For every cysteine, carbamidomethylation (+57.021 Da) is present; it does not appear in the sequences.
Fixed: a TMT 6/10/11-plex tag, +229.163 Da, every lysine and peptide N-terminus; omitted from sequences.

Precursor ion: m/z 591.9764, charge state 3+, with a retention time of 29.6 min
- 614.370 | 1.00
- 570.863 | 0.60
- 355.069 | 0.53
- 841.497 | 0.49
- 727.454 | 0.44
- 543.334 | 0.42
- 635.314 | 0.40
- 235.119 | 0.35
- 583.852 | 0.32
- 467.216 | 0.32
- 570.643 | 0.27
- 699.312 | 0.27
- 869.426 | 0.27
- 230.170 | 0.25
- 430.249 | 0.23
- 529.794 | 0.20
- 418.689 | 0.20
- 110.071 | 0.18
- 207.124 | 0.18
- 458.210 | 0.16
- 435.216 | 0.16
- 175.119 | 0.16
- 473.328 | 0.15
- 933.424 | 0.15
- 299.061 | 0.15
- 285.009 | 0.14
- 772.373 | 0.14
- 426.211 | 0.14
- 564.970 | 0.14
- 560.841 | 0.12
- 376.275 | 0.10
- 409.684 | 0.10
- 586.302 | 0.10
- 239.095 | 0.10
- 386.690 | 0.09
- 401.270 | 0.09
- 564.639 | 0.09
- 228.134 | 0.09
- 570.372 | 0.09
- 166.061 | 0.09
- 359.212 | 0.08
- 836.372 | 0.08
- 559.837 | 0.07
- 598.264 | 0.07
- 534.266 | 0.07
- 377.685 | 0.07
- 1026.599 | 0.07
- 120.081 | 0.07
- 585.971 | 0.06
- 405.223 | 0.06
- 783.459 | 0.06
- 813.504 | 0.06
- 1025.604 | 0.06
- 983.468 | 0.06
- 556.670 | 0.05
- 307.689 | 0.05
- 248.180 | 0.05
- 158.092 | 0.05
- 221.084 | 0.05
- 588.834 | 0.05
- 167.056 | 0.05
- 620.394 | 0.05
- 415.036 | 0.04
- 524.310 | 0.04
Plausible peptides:
#1 EAIALNPHTEM[Oxidation]FR [0.99]
Chemical formula: C75[13C]4H125N20[15N]O23S; Theoretical neutral mass: 1772.9082 Da; Precursor mass error: -0.5 ppm; Intensity explained: 67%; Cleavages seen: 10 of 12; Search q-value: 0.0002; From protein: Chaperone protein HtpG (htpG, A0ABX6NKX9); Order taken from the database: E10-F12
Interpreted peaks: 110.071 H immonium; 120.081 F immonium; 158.092 y1-NH3; 175.119 y1; 207.124 internal PH-CO; 228.134 internal LN; 230.170 tag ion; 235.119 internal PH; 359.212 b1; 386.690 y6-CH4SO++; 405.223 y3-CH4SO; 409.684 y6-H2O++; 418.689 y6++; 430.249 b2; 435.216 y7-CH4SO++; 458.210 y7-H2O++; 467.216 y7++; 529.794 b8-NH3++; 534.266 y4-CH4SO; 543.334 b3; 570.643 precursor-CH4SO+++; 585.971 precursor-H2O+++; 586.302 precursor-NH3+++; 588.834 b9++; 598.264 y4; 614.370 b4; 635.314 y5-CH4SO; 699.312 y5; 727.454 b5; 772.373 y6-CH4SO; 813.504 a6; 836.372 y6; 841.497 b6; 869.426 y7-CH4SO; 933.424 y7; 983.468 y8-CH4SO

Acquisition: Material from Oceanidesulfovibrio marinus was analysed. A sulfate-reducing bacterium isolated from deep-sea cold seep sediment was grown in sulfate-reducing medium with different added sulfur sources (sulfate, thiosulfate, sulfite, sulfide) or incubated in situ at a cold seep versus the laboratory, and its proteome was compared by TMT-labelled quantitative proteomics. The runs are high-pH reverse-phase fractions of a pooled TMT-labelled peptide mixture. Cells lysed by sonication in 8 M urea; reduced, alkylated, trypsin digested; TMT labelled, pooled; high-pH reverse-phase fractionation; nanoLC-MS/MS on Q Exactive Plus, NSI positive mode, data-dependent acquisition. Sample conditions: run type: fraction series; strain: CS1; material: cells. The digestion used trypsin. Which instrument and fragmentation? Q Exactive Plus and HCD.